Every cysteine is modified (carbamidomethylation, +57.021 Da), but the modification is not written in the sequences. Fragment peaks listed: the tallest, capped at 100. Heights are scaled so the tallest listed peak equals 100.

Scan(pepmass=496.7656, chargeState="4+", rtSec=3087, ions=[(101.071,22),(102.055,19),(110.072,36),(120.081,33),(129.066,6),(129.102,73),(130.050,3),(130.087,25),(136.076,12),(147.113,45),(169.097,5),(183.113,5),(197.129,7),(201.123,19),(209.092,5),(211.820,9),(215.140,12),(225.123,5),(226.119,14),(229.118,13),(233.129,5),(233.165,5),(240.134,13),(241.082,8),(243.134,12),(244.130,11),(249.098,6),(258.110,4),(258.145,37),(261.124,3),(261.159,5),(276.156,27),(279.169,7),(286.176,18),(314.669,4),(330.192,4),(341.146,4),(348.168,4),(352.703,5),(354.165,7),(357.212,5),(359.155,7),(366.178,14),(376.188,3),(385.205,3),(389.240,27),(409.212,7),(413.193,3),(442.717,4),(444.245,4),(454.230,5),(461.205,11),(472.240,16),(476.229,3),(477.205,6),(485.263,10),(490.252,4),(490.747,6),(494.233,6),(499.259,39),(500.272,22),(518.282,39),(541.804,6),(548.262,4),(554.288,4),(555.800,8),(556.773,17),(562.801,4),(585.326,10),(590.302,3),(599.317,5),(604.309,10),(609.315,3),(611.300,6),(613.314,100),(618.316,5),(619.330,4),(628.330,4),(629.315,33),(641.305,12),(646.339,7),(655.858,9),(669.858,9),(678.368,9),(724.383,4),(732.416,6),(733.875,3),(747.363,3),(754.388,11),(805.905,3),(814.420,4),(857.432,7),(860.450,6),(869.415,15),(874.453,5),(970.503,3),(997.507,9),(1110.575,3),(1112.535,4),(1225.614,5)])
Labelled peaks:
| m/z | ion |
|---|---|
| 101.071 | imm. Q |
| 102.055 | imm. E |
| 110.072 | imm. H |
| 120.081 | imm. F |
| 129.102 | y1-H2O |
| 130.087 | y1-NH3 |
| 147.113 | y1 |
| 201.123 | a2 |
| 215.140 | internal-EL-CO |
| 225.123 | internal-EL-H2O |
| 229.118 | b2 |
| 233.165 | internal-LF-CO |
| 243.134 | internal-EL |
| 244.130 | internal-DK |
| 258.110 | internal-QE |
| 258.145 | y2-H2O |
| 261.159 | internal-LF |
| 276.156 | y2 |
| 314.669 | y5-H2O++ |
| 357.212 | b3 |
| 359.155 | internal-DKD |
| 366.178 | internal-HID |
| 376.188 | internal-DLF |
| 389.240 | y3 |
| 409.212 | b10+++ |
| 413.193 | internal-FQH |
| 444.245 | a4 |
| 454.230 | b4-H2O |
| 472.240 | b4 |
| 485.263 | y8-H2O++ |
| 490.252 | b8-H2O++ |
| 490.747 | b8-NH3++ |
| 494.233 | internal-QHID |
| 499.259 | b8++ |
| 500.272 | y4-H2O |
| 518.282 | y4 |
| 554.288 | y9-NH3++ |
| 555.800 | b9++ |
| 562.801 | y9++ |
| 585.326 | b5 |
| 604.309 | b10-H2O++ |
| 613.314 | b10++ |
| 618.316 | y10-NH3++ |
| 628.330 | y5-H2O |
| 629.315 | y5-NH3 |
| 646.339 | y5 |
| 669.858 | b11++ |
| 805.905 | y13-NH3++ |
| 814.420 | y13++ |
| 857.432 | y7-NH3 |
| 860.450 | b7 |
| 874.453 | y7 |
| 970.503 | y8-NH3 |
| 997.507 | b8 |
| 1225.614 | b10 |
Interpretation: LDKDLFQHIDIQELEK (firm)
Modifications: none; Elemental formula: C89H142N22O29; Theoretical neutral mass: 1983.0313 Da; Mass error: +1.0 ppm; Bond coverage: 13 of 15; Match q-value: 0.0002; Source protein: Transcription elongation factor SPT6 (SPT6, P23615); Protein's organism: Saccharomyces cerevisiae; Neutral mass: 1983.033 Da; Stretches of unproven order: L1-D2, F6-Q7

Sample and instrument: The sample is from Saccharomyces cerevisiae. Yeast grown in YPD to OD600 1.0; bead-beater lysis; anti-FLAG or IgG bead pull-down of tagged bait; on-bead reduction, alkylation, trypsin digestion; C18 desalting; nanoLC (PepMap C18, 70 min gradient) on Q Exactive HF, DDA; Proteome Discoverer search with phosphosites. Recorded for this sample: material: affinity-purified protein complexes from cell lysate; medium: YPD rich medium; time: grown to OD600 1.0; extract: anti-FLAG or IgG bead affinity purification, on-bead trypsin digest. Digestion enzyme: trypsin. Instrument = Q Exactive HF; fragmentation = HCD.